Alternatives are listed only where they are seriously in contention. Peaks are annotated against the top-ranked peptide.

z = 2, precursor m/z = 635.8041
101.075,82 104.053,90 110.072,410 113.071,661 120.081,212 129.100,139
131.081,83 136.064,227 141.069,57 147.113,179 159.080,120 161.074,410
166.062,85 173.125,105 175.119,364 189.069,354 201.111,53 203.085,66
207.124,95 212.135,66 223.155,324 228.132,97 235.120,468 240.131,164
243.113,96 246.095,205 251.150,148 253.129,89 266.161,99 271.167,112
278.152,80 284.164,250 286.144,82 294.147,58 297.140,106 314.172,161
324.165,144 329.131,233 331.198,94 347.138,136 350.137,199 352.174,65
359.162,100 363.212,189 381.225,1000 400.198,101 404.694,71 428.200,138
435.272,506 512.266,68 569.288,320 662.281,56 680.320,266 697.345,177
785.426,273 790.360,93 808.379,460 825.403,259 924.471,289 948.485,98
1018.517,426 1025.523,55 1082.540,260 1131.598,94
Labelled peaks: 104.053 Imm-M | 110.072 Imm-H | 147.113 y1 | 161.074 a2 | 189.069 b2 | 207.124 int PH-CO | 228.132 int VQ | 235.120 int PH | 266.161 y2-H2O | 329.131 b4-H2O | 347.138 b4 | 363.212 y3-H2O | 381.225 y3 | 404.694 y7-NH3^2 | 428.200 b5-H2O | 512.266 y4 | 569.288 y5 | 680.320 y6-NH3 | 697.345 y6 | 808.379 y7-NH3 | 825.403 y7 | 924.471 y8 | 1025.523 y9 | 1082.540 y10
First choice: GMGTVQQGMPHK
Estimated probability: 99%
Also possible: none in contention
Mods: none
Chemical formula: C52H87N17O16S2
Theoretical neutral mass: 1269.5958 Da
Mass error: -1.7 ppm
Explained intensity: 49%
Backbone bonds with an ion: 9 of 11
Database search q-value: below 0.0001
Source protein: Large ribosomal subunit protein eL21 (RPL21, R4GIQ2)
Species: Gallus gallus
Stretches of unproven order: G1-M2, P10-H11

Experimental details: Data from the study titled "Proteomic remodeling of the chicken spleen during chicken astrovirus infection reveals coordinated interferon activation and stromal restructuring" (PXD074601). The sample analysed here came from Gallus gallus. The sample was digested using trypsin. Recorded on Q Exactive.